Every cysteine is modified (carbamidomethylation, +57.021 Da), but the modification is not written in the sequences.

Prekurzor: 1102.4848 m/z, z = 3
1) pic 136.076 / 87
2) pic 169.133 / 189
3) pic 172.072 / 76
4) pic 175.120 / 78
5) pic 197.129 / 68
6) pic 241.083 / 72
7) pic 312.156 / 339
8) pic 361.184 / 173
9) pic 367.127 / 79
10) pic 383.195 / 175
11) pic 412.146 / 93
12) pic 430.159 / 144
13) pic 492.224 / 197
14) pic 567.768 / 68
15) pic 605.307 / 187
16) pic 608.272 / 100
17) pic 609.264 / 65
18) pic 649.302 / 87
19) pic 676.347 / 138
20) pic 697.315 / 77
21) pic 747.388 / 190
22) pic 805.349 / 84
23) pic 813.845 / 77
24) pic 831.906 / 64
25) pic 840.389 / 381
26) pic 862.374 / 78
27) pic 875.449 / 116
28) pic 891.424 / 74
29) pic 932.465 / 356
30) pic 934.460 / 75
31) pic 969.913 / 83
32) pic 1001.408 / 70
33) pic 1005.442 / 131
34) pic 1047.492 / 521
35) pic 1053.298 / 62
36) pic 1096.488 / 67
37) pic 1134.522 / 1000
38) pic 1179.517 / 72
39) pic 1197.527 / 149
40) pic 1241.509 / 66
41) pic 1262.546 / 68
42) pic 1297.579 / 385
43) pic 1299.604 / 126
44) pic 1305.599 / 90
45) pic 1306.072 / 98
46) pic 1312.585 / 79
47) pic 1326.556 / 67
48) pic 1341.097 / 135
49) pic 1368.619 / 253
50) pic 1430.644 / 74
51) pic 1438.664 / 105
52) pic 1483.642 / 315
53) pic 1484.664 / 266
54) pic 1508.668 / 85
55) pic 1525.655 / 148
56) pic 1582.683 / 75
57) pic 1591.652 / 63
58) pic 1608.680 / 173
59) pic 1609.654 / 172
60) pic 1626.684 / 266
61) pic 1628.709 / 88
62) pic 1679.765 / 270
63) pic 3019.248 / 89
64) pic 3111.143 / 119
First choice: EEGNPVASMGHSEAETPVDAYSN[+0.9840]GQAALMGER - confident
Mods: deamidation on N23
Formula: C135H209N39O54S2
Mass error: +2.3 ppm
Bonds covered: 17 of 31
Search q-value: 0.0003
Observed mass: 3304.433 Da
Order not shown by the fragments: E1-N4, P5-A7, S8-T16, G30-E31
Peak identities:
1) pic 136.076 / 87 imm(Y)
2) pic 169.133 / 189 internal-PV-CO
3) pic 172.072 / 76 internal-GN
4) pic 175.120 / 78 y1+
5) pic 197.129 / 68 internal-PV
6) pic 241.083 / 72 b2-H2O+
7) pic 312.156 / 339 internal-PVD
8) pic 361.184 / 173 y3+
9) pic 367.127 / 79 ?
10) pic 383.195 / 175 internal-PVDA
11) pic 412.146 / 93 b4-H2O+
12) pic 430.159 / 144 b4+
13) pic 492.224 / 197 y4+
14) pic 567.768 / 68 y11++
15) pic 605.307 / 187 y5+
16) pic 608.272 / 100 b6-H2O+
17) pic 609.264 / 65 ?
18) pic 649.302 / 87 y12++
19) pic 676.347 / 138 y6+
20) pic 697.315 / 77 b7+
21) pic 747.388 / 190 y7+
22) pic 805.349 / 84 ?
23) pic 813.845 / 77 b16++
24) pic 831.906 / 64 ?
25) pic 840.389 / 381 y16++
26) pic 862.374 / 78 b17++
27) pic 875.449 / 116 y8+
28) pic 891.424 / 74 ?
29) pic 932.465 / 356 y9+
30) pic 934.460 / 75 ?
31) pic 969.913 / 83 ?
32) pic 1001.408 / 70 ?
33) pic 1005.442 / 131 ?
34) pic 1047.492 / 521 y10+
35) pic 1053.298 / 62 ?
36) pic 1096.488 / 67 prec-H2O+++
37) pic 1134.522 / 1000 y11+
38) pic 1179.517 / 72 ?
39) pic 1197.527 / 149 ?
40) pic 1241.509 / 66 ?
41) pic 1262.546 / 68 ?
42) pic 1297.579 / 385 y12+
43) pic 1299.604 / 126 ?
44) pic 1305.599 / 90 ?
45) pic 1306.072 / 98 ?
46) pic 1312.585 / 79 ?
47) pic 1326.556 / 67 ?
48) pic 1341.097 / 135 ?
49) pic 1368.619 / 253 y13+
50) pic 1430.644 / 74 ?
51) pic 1438.664 / 105 y28++
52) pic 1483.642 / 315 y14+
53) pic 1484.664 / 266 ?
54) pic 1508.668 / 85 ?
55) pic 1525.655 / 148 ?
56) pic 1582.683 / 75 ?
57) pic 1591.652 / 63 ?
58) pic 1608.680 / 173 b16-H2O+
59) pic 1609.654 / 172 b16-NH3+
60) pic 1626.684 / 266 b16+
61) pic 1628.709 / 88 ?
62) pic 1679.765 / 270 y16+
63) pic 3019.248 / 89 ?
64) pic 3111.143 / 119 ?

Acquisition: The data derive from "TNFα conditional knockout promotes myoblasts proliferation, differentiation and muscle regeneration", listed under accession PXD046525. Organism(s): Mus musculus. Digestion enzyme: trypsin. Fragmentation: HCD; instrument: Orbitrap Exploris 480.